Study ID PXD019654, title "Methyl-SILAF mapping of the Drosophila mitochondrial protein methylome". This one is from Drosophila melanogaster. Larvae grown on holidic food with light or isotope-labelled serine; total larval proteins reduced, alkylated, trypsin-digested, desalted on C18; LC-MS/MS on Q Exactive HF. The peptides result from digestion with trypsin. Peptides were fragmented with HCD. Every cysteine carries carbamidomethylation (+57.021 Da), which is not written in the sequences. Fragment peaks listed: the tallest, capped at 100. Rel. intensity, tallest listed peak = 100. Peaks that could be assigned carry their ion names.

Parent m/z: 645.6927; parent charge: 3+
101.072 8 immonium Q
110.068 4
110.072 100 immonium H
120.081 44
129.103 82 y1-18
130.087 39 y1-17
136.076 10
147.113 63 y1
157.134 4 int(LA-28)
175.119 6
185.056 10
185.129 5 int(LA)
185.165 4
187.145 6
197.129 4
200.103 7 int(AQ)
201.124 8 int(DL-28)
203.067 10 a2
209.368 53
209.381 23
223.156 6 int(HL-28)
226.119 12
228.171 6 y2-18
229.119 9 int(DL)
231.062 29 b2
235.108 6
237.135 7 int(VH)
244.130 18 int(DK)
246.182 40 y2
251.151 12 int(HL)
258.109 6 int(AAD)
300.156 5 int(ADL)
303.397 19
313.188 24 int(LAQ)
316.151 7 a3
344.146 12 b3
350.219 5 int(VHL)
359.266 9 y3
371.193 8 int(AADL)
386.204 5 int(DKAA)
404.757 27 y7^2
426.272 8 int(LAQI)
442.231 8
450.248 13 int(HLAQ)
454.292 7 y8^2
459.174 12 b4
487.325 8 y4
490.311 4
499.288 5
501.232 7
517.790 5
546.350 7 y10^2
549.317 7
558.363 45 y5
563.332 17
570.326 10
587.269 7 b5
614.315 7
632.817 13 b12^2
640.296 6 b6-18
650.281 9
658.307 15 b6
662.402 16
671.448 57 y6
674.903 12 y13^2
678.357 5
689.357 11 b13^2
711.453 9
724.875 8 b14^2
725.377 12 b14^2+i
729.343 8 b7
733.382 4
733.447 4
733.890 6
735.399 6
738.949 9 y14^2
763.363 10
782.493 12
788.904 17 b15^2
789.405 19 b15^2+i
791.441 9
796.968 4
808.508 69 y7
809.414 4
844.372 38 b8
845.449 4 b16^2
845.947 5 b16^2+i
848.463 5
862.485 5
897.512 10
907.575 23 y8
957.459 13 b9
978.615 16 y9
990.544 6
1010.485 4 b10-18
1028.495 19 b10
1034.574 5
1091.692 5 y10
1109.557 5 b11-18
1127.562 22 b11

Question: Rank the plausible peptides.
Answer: DDLDKAADLAVHLAQIVK (99%)
Probably co-isolated: KGGEDYIFSLLTGYHDAPAGVVLR, charge 4, m/z 645.34; its peaks: 175.119 [y1], 650.281 [b6], 711.453 [y7], 763.363 [b7], 782.493 [y8], 1034.574 [y10]